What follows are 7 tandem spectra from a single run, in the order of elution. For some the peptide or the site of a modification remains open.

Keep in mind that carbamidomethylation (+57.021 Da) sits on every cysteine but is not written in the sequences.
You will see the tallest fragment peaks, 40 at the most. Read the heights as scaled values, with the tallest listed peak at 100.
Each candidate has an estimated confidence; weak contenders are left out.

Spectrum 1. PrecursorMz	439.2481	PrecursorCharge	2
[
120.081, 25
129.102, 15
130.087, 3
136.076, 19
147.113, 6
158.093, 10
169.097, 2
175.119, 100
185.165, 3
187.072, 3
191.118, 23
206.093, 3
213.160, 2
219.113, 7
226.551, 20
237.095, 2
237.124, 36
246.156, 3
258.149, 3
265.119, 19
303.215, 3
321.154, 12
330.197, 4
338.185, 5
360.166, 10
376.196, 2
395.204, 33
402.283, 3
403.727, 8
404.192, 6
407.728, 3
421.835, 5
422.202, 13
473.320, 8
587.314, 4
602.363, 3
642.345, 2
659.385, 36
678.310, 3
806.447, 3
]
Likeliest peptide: AFGEAVKR (very high)
Fragment annotation:
  175.12 y1
  659.39 y6
  120.08 imm(F)
  191.12 a2
  158.09 y1-NH3
  403.73 y7++
  473.32 y4
  219.11 b2
  330.20 y6++
  187.07 internal-GE
  602.36 y5
  402.28 y3
  303.22 y2
  806.45 y7

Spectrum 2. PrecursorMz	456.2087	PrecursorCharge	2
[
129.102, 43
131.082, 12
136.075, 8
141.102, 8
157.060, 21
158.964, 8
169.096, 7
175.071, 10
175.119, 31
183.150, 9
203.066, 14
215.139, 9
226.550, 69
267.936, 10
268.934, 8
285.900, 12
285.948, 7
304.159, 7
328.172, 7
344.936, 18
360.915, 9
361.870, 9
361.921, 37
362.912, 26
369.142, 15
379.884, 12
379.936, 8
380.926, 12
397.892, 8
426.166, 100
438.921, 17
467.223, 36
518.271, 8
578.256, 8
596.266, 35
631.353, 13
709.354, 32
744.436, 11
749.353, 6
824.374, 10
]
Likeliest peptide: SDLEYER (very high)
Fragment annotation:
  467.22 y3
  596.27 y4
  709.35 y5
  175.12 y1
  203.07 b2
  175.07 a2
  824.37 y6
  136.08 imm(Y)
  578.26 y4-H2O
  304.16 y2

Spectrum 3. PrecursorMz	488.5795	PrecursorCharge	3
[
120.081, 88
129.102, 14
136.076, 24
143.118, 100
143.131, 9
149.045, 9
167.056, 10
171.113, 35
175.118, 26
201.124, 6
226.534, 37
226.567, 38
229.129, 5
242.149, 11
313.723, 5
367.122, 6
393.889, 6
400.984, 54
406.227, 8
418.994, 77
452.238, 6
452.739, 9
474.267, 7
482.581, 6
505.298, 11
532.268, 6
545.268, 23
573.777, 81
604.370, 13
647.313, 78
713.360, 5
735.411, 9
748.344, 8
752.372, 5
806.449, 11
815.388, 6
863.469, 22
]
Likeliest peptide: GIFGGEASRDEVAR (high)
Fragment annotation:
  143.12 a2
  120.08 imm(F)
  573.78 y11++
  647.31 y12++
  171.11 b2
  175.12 y1
  545.27 y10++
  474.27 y4
  482.58 parent-H2O+++
  452.24 y8++
  229.13 y2-NH3
Likely also present: LGAMVVATSK (2+), giving b3 242.15, y4 406.23, y5 505.30, y6 604.37, y7 735.41, y8 806.45, y9 863.47

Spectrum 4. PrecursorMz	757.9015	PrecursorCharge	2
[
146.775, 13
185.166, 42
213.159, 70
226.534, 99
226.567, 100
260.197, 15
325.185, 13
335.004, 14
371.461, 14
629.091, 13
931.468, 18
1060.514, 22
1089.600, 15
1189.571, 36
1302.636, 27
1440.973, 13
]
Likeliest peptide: VLIEEEQEVADIK (high)
Fragment annotation:
  213.16 b2
  185.17 a2
  1189.57 y10
  1302.64 y11
  1060.51 y9
  931.47 y8
  260.20 y2

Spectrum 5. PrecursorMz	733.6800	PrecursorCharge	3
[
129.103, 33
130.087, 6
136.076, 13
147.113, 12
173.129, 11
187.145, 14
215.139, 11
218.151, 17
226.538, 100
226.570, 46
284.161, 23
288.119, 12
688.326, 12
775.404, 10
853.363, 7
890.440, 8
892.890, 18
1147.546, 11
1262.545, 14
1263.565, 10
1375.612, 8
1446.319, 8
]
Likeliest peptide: ISTLYDMLDEQDATNRDAK (high)
Fragment annotation:
  129.10 y1-H2O
  284.16 b3-H2O
  892.89 y15++
  218.15 y2
  1262.55 y11
  136.08 imm(Y)
  688.33 y12++
  288.12 internal-DAT
  147.11 y1
  173.13 a2
  1147.55 y10
  775.40 y7
  890.44 y8
  130.09 y1-NH3

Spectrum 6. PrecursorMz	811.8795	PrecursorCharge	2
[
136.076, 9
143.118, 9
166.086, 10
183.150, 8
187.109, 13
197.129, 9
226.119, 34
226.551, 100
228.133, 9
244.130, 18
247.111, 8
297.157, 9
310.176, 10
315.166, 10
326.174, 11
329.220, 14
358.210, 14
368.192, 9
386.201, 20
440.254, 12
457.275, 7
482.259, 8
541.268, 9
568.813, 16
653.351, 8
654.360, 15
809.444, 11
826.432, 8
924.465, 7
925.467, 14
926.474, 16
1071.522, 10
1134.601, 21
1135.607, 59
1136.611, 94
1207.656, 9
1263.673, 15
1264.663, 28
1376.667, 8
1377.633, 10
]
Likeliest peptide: VM[Oxidation]TGFGFVEFESTR (low)
Fragment annotation:
  1071.52 y9
  247.11 b2
  1376.67 y12

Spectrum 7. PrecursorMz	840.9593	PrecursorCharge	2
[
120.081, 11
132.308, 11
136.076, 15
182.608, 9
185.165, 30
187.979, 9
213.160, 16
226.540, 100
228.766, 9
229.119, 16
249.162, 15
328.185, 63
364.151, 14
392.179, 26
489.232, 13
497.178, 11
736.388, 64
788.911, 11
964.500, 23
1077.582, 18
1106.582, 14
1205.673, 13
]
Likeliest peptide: LVDLYLDIPYVETK (high)
Fragment annotation:
  736.39 y6
  328.19 b3
  185.17 a2
  392.18 internal-DLY
  964.50 y8
  1077.58 y9
  213.16 b2
  229.12 internal-DL
  136.08 imm(Y)
  489.23 internal-DIPY

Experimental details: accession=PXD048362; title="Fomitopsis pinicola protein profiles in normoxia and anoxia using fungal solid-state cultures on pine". Source species: Fomitopsis pinicola. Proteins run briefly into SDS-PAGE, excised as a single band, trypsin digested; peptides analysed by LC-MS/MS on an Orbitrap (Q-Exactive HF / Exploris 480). Protease used: trypsin. Spectra were acquired on Orbitrap Exploris 480.